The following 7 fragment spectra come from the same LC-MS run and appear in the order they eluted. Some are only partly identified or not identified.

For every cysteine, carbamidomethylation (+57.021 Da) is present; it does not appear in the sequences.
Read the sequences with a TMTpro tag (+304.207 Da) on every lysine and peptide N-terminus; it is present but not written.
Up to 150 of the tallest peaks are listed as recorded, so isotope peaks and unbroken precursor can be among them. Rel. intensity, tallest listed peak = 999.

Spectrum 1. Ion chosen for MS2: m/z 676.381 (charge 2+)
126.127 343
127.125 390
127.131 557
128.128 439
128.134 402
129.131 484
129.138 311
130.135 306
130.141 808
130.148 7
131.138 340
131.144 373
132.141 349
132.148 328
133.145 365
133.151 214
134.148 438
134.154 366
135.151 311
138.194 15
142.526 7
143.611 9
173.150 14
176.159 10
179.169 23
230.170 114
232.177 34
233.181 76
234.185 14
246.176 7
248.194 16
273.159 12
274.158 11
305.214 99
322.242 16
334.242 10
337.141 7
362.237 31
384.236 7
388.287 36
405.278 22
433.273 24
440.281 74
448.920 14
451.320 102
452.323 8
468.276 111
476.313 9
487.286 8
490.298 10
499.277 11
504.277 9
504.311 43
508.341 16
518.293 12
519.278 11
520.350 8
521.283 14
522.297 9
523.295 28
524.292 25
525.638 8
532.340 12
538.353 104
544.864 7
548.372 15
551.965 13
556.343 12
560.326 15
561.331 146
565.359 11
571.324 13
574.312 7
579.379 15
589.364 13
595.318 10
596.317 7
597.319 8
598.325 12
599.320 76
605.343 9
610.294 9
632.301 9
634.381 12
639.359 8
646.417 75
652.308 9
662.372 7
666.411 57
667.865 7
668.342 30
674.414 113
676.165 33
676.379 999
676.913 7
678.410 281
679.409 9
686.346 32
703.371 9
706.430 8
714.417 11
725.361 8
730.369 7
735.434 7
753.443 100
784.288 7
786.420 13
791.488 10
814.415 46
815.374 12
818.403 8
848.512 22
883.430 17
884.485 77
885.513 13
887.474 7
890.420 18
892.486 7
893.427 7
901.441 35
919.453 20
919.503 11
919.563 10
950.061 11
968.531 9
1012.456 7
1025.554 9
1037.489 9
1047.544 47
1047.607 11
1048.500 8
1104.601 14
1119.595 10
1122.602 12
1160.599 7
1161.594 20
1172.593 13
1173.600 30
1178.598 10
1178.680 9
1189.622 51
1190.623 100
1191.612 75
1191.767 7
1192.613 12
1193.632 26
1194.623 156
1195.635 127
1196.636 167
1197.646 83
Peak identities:
- 451.320: y1+
- 508.341: y2+
- 565.359: y3+
- 666.411: y4+
- 753.443: y5+
- 884.485: y6+
- 468.276: b1+
- 599.320: b2+
- 686.346: b3+
- 901.441: b6+
- 735.434: y5-H2O+
- 668.342: b3-H2O+
- 883.430: b6-H2O+
- 440.281: a1+
- 571.324: a2+
- 667.865: precursor-NH3++
- 676.379: precursor++
- 305.214: tag ion
- 126.127: reporter ion
- 127.125: reporter ion
- 127.131: reporter ion
- 128.128: reporter ion
- 128.134: reporter ion
- 129.131: reporter ion
- 129.138: reporter ion
- 130.135: reporter ion
- 130.141: reporter ion
- 130.148: reporter ion
- 131.138: reporter ion
- 131.144: reporter ion
- 132.141: reporter ion
- 132.148: reporter ion
- 133.145: reporter ion
- 133.151: reporter ion
- 134.148: reporter ion
- 134.154: reporter ion
- 135.151: reporter ion
- 452.323: y1+ isotope
Match: YMSTGGK
Estimated confidence: 0.40
Could also be: MYSTGGK (0.05); something unlisted (0.55)

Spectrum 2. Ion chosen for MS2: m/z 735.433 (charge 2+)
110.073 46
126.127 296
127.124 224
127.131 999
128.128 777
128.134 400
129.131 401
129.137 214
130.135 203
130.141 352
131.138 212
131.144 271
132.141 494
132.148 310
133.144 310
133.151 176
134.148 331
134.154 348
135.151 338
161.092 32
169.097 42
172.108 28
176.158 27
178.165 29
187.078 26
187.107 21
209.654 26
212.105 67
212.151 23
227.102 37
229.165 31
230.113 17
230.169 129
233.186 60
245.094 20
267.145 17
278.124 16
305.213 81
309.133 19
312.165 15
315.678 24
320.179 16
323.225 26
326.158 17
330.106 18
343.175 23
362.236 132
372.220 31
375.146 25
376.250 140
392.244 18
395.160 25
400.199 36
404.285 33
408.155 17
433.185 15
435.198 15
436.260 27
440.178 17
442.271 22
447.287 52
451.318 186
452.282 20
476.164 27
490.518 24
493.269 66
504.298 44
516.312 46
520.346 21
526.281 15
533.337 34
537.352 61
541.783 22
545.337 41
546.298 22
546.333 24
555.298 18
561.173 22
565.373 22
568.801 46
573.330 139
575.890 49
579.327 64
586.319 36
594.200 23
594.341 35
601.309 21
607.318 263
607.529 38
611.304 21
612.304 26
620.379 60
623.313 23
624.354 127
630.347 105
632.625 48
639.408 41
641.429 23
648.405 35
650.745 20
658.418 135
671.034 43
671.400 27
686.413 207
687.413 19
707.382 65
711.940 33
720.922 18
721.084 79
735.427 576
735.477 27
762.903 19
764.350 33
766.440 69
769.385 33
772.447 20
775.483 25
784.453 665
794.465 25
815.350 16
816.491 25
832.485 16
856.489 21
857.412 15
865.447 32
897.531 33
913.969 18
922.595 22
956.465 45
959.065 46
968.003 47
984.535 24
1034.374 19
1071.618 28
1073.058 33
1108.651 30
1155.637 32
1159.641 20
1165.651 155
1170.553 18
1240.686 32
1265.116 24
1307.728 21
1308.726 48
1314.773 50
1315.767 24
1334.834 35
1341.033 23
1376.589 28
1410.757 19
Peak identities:
- 451.318: y1+
- 671.400: y3+
- 784.453: y4+
- 897.531: y5+
- 1108.651: y8+
- 362.236: b1+
- 516.312: b3+
- 573.330: b4+
- 686.413: b5+
- 856.489: b7+
- 766.440: y4-H2O+
- 546.298: y8-NH3++
- 545.337: a4+
- 658.418: a5+
- 305.213: tag ion
- 126.127: reporter ion
- 127.124: reporter ion
- 127.131: reporter ion
- 128.128: reporter ion
- 128.134: reporter ion
- 129.131: reporter ion
- 129.137: reporter ion
- 130.135: reporter ion
- 130.141: reporter ion
- 131.138: reporter ion
- 131.144: reporter ion
- 132.141: reporter ion
- 132.148: reporter ion
- 133.144: reporter ion
- 133.151: reporter ion
- 134.148: reporter ion
- 134.154: reporter ion
- 135.151: reporter ion
- 687.413: b5+ isotope
Match: GPGGIP[+15.9949]GYK
Estimated confidence: 0.90
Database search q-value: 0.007 | Source protein: Collagen alpha-1(XXVIII) chain (COL28A1, Q2UY09)

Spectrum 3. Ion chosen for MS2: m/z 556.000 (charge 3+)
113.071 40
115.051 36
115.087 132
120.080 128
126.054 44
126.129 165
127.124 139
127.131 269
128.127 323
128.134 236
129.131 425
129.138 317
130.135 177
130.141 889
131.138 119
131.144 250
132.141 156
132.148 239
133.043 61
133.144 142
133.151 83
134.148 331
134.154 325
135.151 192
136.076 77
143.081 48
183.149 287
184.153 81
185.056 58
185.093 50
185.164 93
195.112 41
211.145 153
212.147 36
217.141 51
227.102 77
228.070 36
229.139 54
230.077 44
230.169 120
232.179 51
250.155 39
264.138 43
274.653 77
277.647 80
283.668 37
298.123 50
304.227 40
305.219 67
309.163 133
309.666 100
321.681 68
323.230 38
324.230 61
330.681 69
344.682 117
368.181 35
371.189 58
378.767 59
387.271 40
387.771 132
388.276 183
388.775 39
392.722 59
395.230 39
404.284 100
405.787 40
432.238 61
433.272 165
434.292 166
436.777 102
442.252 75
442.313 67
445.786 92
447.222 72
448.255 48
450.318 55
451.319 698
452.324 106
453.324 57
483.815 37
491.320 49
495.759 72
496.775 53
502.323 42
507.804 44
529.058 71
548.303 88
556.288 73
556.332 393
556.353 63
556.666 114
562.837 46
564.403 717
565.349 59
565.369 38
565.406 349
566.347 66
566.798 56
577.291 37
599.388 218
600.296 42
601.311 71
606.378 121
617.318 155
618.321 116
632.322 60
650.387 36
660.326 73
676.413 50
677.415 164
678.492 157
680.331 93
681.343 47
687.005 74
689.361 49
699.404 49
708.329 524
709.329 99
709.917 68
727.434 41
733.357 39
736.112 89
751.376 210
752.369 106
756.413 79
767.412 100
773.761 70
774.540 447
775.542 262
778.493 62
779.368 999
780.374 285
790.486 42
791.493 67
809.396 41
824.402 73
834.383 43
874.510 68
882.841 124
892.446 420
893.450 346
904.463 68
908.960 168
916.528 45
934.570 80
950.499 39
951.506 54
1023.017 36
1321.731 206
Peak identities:
- 451.319: y1+
- 564.403: y2+
- 774.540: y4+
- 387.771: y4++
- 433.272: b1+
- 548.303: b2+
- 708.329: b3+
- 779.368: b4+
- 892.446: b5+
- 434.292: y1-NH3+
- 680.331: a3+
- 751.376: a4+
- 324.230: internal LPL
- 133.043: imm C(cam)
- 126.129: reporter ion
- 127.124: reporter ion
- 127.131: reporter ion
- 128.127: reporter ion
- 128.134: reporter ion
- 129.131: reporter ion
- 129.138: reporter ion
- 130.135: reporter ion
- 130.141: reporter ion
- 131.138: reporter ion
- 131.144: reporter ion
- 132.141: reporter ion
- 132.148: reporter ion
- 133.144: reporter ion
- 133.151: reporter ion
- 134.148: reporter ion
- 134.154: reporter ion
- 135.151: reporter ion
- 452.324: y1+ isotope
- 453.324: y1+ 2nd isotope
- 565.406: y2+ isotope
- 709.329: b3+ isotope
- 775.542: y4+ isotope
- 780.374: b4+ isotope
- 893.450: b5+ isotope
Match: QDCALPLLK
Estimated confidence: 0.99
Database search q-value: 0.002 | Source protein: Malate dehydrogenase, cytoplasmic (MDH1, P40925) | Termini: one end was not made by the enzyme

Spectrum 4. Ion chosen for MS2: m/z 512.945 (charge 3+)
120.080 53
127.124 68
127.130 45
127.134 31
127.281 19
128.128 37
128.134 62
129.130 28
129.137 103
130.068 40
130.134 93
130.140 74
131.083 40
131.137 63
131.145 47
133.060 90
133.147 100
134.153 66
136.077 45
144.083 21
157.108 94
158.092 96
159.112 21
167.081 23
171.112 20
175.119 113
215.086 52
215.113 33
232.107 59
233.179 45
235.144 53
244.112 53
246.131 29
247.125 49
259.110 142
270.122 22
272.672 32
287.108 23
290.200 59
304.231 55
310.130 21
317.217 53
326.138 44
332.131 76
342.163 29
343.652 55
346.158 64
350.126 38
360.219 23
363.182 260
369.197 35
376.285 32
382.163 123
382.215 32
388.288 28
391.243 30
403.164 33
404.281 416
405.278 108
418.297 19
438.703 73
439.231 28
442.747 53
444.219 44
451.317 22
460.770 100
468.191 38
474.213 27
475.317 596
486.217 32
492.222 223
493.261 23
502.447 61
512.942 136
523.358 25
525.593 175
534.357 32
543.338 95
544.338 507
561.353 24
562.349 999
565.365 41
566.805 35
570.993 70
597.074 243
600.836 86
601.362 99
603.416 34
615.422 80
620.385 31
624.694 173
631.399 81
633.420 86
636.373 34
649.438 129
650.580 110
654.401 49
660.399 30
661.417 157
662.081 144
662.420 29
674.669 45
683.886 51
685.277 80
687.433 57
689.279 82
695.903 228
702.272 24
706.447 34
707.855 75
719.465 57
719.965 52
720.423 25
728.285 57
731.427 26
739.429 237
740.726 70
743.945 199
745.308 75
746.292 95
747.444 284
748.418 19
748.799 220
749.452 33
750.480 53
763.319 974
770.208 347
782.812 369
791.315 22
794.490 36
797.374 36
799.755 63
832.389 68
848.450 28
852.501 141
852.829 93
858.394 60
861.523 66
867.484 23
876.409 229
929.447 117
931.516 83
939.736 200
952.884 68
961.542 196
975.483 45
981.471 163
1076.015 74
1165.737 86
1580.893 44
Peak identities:
- 175.119: y1+
- 363.182: y3+
- 492.222: y4+
- 763.319: y7+
- 382.163: y7++
- 876.409: y8+
- 438.703: y8++
- 404.281: b1+
- 475.317: b2+
- 562.349: b3+
- 661.417: b4+
- 157.108: y1-H2O+
- 158.092: y1-NH3+
- 215.113: y2-NH3+
- 474.213: y4-H2O+
- 745.308: y7-H2O+
- 746.292: y7-NH3+
- 858.394: y8-H2O+
- 544.338: b3-H2O+
- 376.285: a1+
- 534.357: a3+
- 633.420: a4+
- 512.942: precursor+++
- 171.112: internal LG
- 215.086: internal T[-18.0106]M
- 127.124: reporter ion
- 127.130: reporter ion
- 127.134: reporter ion
- 128.128: reporter ion
- 128.134: reporter ion
- 129.130: reporter ion
- 129.137: reporter ion
- 130.134: reporter ion
- 130.140: reporter ion
- 131.137: reporter ion
- 131.145: reporter ion
- 133.147: reporter ion
- 134.153: reporter ion
- 662.420: b4+ isotope
Match: VASVLGT[-18.0106]MEMGR
Estimated confidence: 0.85
Could also be: something unlisted (0.15)
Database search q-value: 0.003 | Source protein: Aflatoxin B1 aldehyde reductase member 2 (AKR7A2, O43488)

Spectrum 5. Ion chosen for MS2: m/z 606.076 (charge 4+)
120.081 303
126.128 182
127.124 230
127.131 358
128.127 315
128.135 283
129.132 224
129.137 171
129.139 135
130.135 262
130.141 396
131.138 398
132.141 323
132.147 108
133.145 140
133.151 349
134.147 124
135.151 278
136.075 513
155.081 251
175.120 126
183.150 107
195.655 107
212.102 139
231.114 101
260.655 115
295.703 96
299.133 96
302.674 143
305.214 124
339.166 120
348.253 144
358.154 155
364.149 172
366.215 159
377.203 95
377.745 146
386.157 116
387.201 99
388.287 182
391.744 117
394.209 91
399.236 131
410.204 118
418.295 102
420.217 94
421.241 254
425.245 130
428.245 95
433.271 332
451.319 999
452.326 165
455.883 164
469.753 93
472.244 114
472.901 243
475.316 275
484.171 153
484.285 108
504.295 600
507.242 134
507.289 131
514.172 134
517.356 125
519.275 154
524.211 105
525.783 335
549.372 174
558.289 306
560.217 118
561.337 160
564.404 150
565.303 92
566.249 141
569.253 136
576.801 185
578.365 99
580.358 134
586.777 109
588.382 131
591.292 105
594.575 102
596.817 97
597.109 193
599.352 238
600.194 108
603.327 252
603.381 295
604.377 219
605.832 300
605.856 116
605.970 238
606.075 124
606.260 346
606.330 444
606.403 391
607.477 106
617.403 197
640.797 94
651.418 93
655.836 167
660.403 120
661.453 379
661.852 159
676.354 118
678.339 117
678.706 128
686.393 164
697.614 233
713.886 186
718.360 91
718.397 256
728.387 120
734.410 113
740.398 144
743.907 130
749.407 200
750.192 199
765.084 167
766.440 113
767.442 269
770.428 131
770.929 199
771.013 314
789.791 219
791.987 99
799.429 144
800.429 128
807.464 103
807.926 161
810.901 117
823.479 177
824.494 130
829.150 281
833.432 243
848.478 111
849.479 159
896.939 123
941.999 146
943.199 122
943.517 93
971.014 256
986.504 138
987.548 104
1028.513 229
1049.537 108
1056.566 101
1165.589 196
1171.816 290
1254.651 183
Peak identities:
- 451.319: y1+
- 564.404: y2+
- 661.453: y3+
- 433.271: b1+
- 749.407: b4+
- 848.478: b5+
- 120.081: imm F
- 305.214: tag ion
- 126.128: reporter ion
- 127.124: reporter ion
- 127.131: reporter ion
- 128.127: reporter ion
- 128.135: reporter ion
- 129.132: reporter ion
- 129.137: reporter ion
- 129.139: reporter ion
- 130.135: reporter ion
- 130.141: reporter ion
- 131.138: reporter ion
- 132.141: reporter ion
- 132.147: reporter ion
- 133.145: reporter ion
- 133.151: reporter ion
- 134.147: reporter ion
- 135.151: reporter ion
- 452.326: y1+ isotope
- 849.479: b5+ isotope
Match: QSTQVMAASMSAFDPLK picked at isotope +1
Estimated confidence: 0.90
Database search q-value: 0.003 | Source protein: Protein TFG (TFG, Q92734)

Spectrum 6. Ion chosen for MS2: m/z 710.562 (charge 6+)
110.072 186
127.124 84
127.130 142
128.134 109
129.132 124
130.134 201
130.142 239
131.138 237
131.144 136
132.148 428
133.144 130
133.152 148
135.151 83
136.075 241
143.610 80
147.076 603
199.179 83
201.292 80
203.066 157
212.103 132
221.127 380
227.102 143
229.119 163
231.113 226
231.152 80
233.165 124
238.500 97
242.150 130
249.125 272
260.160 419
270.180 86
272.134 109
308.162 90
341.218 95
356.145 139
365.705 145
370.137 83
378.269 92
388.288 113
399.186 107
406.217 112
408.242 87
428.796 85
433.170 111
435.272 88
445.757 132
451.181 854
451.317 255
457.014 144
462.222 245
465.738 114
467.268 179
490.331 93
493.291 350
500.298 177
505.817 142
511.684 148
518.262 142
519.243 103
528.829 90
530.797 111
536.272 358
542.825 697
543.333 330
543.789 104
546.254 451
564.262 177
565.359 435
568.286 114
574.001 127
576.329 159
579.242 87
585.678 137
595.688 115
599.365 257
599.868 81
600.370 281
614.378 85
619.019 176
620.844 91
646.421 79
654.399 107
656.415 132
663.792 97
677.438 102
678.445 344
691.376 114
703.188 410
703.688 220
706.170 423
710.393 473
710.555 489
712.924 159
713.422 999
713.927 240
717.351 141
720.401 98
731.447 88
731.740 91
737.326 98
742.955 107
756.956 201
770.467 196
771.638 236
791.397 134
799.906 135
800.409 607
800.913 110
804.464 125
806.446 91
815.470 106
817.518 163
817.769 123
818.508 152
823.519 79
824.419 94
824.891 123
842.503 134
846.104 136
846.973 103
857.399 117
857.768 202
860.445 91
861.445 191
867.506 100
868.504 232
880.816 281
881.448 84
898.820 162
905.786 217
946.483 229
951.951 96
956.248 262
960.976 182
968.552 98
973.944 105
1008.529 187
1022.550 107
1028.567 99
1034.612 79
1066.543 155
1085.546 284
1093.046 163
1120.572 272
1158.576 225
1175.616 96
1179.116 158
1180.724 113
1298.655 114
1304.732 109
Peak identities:
- 451.317: y1+
- 565.359: y2+
- 678.445: y3+
- 815.470: b4+
- 408.242: b4++
- 493.291: b6++
- 542.825: b7++
- 599.365: b8++
- 713.422: b10++
- 868.504: b13-H2O++
- 110.072: imm H
- 136.075: imm Y
- 127.124: reporter ion
- 127.130: reporter ion
- 128.134: reporter ion
- 129.132: reporter ion
- 130.134: reporter ion
- 130.142: reporter ion
- 131.138: reporter ion
- 131.144: reporter ion
- 132.148: reporter ion
- 133.144: reporter ion
- 133.152: reporter ion
- 135.151: reporter ion
- 599.868: b8++ isotope
- 600.370: b8++ 2nd isotope
- 713.927: b10++ isotope
Match: IYPHGLVLLDLQSYDGDAQGKEEIDSILNK picked at isotope +2
Estimated confidence: 0.90
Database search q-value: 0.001 | Source protein: Spermine synthase (SMS, P52788)

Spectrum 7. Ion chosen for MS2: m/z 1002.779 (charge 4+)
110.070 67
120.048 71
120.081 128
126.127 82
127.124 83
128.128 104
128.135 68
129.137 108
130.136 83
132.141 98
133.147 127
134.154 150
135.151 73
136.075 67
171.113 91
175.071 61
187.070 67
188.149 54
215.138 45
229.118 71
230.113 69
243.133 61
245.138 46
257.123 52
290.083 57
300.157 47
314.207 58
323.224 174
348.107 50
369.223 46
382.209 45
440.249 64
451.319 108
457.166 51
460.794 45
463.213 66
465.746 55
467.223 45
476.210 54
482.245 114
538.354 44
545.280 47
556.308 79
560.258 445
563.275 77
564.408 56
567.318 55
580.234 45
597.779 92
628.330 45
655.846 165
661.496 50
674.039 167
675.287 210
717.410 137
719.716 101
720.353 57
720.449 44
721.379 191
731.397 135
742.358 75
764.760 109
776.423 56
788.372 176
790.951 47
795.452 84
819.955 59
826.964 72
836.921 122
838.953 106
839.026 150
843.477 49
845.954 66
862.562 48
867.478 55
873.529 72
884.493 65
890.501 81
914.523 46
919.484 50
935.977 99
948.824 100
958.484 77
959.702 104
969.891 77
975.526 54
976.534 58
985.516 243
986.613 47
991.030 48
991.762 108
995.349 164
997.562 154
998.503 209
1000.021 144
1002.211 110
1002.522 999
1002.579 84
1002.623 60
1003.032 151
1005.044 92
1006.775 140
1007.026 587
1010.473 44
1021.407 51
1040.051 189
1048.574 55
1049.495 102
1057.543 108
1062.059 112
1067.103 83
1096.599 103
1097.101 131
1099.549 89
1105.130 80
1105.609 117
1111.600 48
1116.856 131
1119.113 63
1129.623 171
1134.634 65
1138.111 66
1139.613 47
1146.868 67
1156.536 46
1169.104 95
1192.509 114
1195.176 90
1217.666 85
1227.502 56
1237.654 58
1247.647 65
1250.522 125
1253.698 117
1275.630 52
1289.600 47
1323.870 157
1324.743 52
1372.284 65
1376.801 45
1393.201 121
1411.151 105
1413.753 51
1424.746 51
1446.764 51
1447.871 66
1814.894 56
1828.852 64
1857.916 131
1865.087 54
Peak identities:
- 463.213: y3+
- 560.258: y4+
- 675.287: y5+
- 788.372: y6+
- 958.484: y8+
- 826.964: b12++
- 1169.104: y21-H2O++
- 717.410: b10-NH3++
- 1138.111: b19-H2O++
- 1372.284: b23-NH3++
- 110.070: imm H
- 126.127: reporter ion
- 127.124: reporter ion
- 128.128: reporter ion
- 128.135: reporter ion
- 129.137: reporter ion
- 130.136: reporter ion
- 132.141: reporter ion
- 133.147: reporter ion
- 134.154: reporter ion
- 135.151: reporter ion
Match: TLPTLQELHLSDNLLGDAGLQLLCEGLLDPQCR picked at isotope +1
Estimated confidence: 0.35
Could also be: TLPTLQELHLSDN[+0.9840]LLGDAGLQLLCEGLLDPQCR (0.10); something unlisted (0.55)

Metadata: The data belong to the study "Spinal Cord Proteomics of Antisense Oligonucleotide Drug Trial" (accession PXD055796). Origin (species): Homo sapiens. Sample conditions: run type: fraction series; material: spinal cord tissue; extract: high-pH reversed-phase peptide fraction; fraction: 06. Proteins were cut into peptides with trypsin. The mass spectrometer used was Orbitrap Astral, with HCD as the fragmentation method.